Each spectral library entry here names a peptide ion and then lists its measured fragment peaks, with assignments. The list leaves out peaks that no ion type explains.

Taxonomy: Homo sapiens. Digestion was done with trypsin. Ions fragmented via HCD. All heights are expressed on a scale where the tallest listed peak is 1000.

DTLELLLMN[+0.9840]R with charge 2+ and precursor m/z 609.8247
[
(175.119,304) (y1)
(187.145,55) (internal TL-CO)
(189.087,204) (a2)
(199.072,168) (b2-H2O)
(215.140,169) (internal TL)
(217.082,267) (b2)
(243.134,358) (internal LE)
(290.146,212) (y2)
(312.156,699) (b3-H2O)
(330.167,152) (b3)
(344.182,59) (internal TLE)
(356.219,169) (internal LEL)
(421.187,597) (y3)
(441.198,154) (b4-H2O)
(459.210,352) (b4)
(469.303,56) (internal LELL)
(534.273,1000) (y4)
(554.283,158) (b5-H2O)
(572.294,239) (b5)
(647.357,912) (y5)
(667.368,131) (b6-H2O)
(685.380,178) (b6)
(760.442,863) (y6)
(798.464,68) (b7)
(871.480,62) (y7-H2O)
(889.486,598) (y7)
(1002.569,191) (y8)
]
Certainty: 99%